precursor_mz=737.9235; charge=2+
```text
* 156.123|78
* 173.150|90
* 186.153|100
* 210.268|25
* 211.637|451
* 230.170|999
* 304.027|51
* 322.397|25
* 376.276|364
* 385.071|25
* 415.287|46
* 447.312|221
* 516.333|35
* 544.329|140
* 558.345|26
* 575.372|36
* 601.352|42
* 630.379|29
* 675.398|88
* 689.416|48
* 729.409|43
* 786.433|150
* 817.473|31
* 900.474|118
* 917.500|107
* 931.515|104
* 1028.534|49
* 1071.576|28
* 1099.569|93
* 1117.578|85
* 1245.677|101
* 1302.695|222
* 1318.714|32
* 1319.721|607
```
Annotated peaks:
230.17,tag ion
376.28,y1
447.31,y2
786.43,b6
544.33,b3
900.47,b7
931.52,y7
1099.57,b9
1117.58,y9
1028.53,b8
689.42,y4
415.29,b2
729.41,prec-NH3++
601.35,b4
575.37,y3
516.33,a3
817.47,y5
1071.58,a9
558.35,y3-NH3
Peptide call: K[TMT6plex]GEGGQNQAK[TMT6plex]
How sure: 80%
Close rivals: [TMT6plex]-KGEGGQNQAK[TMT6plex] - 20%
Source protein: Ribosome-binding protein 1 (Rrbp1, Q99PL5) | Organism: Mus musculus | Precursor neutral mass: 1473.832 Da

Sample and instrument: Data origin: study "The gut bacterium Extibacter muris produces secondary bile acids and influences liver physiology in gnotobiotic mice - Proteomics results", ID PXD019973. This one is from Mus musculus. The sample: material: liver. The proteins underwent trypsin digestion. Recorded on Q Exactive HF.